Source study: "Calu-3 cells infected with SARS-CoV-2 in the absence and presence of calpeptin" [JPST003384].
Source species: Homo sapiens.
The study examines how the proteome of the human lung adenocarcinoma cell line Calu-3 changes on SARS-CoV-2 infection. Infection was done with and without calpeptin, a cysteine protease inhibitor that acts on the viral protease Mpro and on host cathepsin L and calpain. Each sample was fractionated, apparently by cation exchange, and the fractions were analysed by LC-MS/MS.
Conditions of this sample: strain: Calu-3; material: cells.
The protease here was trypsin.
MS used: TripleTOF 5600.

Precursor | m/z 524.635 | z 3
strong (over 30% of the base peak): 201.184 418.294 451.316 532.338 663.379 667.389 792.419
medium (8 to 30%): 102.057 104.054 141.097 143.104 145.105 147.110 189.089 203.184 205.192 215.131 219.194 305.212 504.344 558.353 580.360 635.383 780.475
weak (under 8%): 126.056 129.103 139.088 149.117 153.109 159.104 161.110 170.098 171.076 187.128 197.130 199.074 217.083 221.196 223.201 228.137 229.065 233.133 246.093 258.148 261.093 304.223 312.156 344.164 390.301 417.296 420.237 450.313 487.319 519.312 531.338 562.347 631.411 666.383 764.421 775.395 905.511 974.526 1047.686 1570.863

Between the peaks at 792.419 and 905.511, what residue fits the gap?
A residue mass of 113.084, that of leucine or isoleucine (L/I), matches the observed gap of 113.092.

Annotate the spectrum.
532.34 -> b2, 451.32 -> y1, 792.42 -> b4, 418.29 -> b1, 667.39 -> y3, 663.38 -> b3, 580.36 -> y2, 305.21 -> intact tag, 104.05 -> imm M, 635.38 -> a3, 780.48 -> y4, 504.34 -> a2, 562.35 -> y2-H2O, 764.42 -> a4, 390.30 -> a1, 217.08 -> internal-SE, 905.51 -> b5, 775.40 -> b4-NH3, 974.53 -> b6-H2O

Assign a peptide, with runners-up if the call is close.
[+304.2054]-LNMELSEK[+304.2054]
P(correct): 0.99